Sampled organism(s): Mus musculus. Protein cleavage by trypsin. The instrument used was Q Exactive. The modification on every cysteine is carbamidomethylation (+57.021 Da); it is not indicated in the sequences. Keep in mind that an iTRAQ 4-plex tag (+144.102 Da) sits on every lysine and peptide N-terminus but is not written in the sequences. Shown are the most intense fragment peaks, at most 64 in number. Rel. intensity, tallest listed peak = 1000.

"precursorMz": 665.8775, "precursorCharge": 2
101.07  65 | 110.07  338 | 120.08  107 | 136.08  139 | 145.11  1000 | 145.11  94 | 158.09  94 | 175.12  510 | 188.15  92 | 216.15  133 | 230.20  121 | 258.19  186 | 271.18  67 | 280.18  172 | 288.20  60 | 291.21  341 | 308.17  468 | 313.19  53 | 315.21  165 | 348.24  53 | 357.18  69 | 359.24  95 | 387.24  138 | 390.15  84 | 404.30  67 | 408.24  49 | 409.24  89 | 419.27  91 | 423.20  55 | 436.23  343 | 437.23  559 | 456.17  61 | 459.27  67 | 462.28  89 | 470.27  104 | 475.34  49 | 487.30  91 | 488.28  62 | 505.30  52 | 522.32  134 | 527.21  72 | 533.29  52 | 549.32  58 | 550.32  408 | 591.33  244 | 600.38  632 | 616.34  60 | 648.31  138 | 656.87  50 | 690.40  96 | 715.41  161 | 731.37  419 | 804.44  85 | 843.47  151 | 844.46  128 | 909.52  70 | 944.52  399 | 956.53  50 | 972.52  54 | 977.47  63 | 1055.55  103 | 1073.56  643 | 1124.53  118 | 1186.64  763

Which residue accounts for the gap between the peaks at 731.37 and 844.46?
Subtraction gives 113.09, which matches the residue mass of leucine or isoleucine (L/I) (113.08).

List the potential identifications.
  IETQDIQALR 99%

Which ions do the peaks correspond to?
175.12 = y1; 288.20 = y2; 359.24 = y3; 487.30 = y4; 600.38 = y5; 715.41 = y6; 843.47 = y7; 944.52 = y8; 1073.56 = y9; 258.19 = b1; 387.24 = b2; 488.28 = b3; 616.34 = b4; 731.37 = b5; 844.46 = b6; 972.52 = b7; 158.09 = y1-NH3; 271.18 = y2-NH3; 1055.55 = y9-H2O; 470.27 = b3-H2O; 230.20 = a1; 656.87 = p-H2O(2+); 313.19 = internal-IQA; 357.18 = internal-QDI; 101.07 = Q immonium; 145.11 = tag ion